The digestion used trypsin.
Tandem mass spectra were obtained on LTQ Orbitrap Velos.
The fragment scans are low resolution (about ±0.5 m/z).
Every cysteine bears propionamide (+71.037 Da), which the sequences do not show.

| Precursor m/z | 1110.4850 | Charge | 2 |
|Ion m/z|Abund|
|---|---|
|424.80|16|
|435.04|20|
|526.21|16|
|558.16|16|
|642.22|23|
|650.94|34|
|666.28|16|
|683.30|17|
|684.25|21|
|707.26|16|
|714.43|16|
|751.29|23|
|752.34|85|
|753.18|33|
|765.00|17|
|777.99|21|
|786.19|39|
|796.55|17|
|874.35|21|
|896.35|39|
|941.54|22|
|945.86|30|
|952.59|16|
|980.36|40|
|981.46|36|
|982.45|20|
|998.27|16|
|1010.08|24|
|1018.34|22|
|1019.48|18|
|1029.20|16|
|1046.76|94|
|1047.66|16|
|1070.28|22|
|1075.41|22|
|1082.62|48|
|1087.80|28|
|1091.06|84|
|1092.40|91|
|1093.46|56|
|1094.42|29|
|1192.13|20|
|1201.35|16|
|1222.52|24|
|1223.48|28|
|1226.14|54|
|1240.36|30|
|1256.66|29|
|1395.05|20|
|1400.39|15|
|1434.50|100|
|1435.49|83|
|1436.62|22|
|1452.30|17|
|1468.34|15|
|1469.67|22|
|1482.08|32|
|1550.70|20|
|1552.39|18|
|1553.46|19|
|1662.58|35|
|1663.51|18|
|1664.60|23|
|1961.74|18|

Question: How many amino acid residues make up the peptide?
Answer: 20 residues in total.

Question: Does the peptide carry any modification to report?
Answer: Nope.

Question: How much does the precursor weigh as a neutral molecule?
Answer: 2218.955 Da; that is (m/z − 1.00728) times 2.

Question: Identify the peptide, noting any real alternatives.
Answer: AIEDEGGNPDEIEVTSECNK
Reliability: 0.99
Lower-ranked matches: none

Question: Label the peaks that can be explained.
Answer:
m/z 435.04: y(3)
m/z 752.34: y(6)
m/z 980.36: y(8)
m/z 1222.52: y(10)
m/z 1434.50: y(12)
m/z 1662.58: y(15)
m/z 896.35: y(16)(2+)
m/z 1018.34: y(18)(2+)
m/z 558.16: b(5)
m/z 786.19: b(8)
m/z 998.27: b(10)
m/z 1240.36: b(12)
m/z 1075.41: y(9)-H2O
m/z 1223.48: b(12)-NH3
m/z 753.18: y(6)+i
m/z 1435.49: y(12)+i
m/z 1663.51: y(15)+i

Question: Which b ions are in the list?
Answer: b5, b8, b10 and b12.